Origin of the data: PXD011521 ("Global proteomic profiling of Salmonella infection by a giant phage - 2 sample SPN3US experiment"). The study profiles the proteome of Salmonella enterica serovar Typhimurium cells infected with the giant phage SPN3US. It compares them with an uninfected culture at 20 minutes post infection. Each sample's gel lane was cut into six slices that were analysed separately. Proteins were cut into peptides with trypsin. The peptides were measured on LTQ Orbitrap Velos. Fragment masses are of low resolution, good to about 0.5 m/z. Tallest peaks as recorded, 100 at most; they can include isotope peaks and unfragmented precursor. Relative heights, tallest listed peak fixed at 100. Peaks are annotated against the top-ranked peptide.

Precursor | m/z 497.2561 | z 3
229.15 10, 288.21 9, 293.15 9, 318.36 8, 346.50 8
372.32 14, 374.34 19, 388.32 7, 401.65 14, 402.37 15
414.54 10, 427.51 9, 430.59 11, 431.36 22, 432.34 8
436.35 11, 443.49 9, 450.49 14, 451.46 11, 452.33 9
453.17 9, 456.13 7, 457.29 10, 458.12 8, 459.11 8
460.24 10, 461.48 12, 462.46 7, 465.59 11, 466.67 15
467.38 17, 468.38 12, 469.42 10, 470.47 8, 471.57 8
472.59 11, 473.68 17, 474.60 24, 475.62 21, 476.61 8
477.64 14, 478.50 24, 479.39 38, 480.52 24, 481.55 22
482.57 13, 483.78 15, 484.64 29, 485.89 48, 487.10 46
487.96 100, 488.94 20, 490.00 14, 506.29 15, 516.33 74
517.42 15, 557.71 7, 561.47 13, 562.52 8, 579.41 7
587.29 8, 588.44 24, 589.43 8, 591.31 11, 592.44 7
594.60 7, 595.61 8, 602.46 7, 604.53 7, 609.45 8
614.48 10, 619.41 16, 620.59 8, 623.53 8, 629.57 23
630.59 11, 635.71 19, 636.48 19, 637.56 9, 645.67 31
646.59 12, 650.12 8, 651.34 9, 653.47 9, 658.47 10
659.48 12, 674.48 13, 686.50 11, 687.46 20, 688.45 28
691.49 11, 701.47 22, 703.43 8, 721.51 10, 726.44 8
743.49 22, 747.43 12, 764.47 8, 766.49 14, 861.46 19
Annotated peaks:
y2+ +IR 288.21
y3+ +N 402.37
y4+ +N 516.33
y5+ +L 629.57
y6+ +N 743.49
y6++ 372.32
y7++ +Q 436.35
b4+ 506.29
b5+ +L 619.41
b6+ +Q 747.43
b6++ 374.34
b7+ +N 861.46
b7++ 431.36
b8++ +L 487.96
b11++ +NNI 658.47
y6-NH3+ 726.44
y4+ iso1 517.42
b5+ iso1 620.59
y5+ iso1 630.59
Match: MNLM(ox)LQNLNNIR
Reliability: 80%
Alternative assignments: M(ox)NLMLQNLNNIR (20%)
Observed mass: 1488.746 Da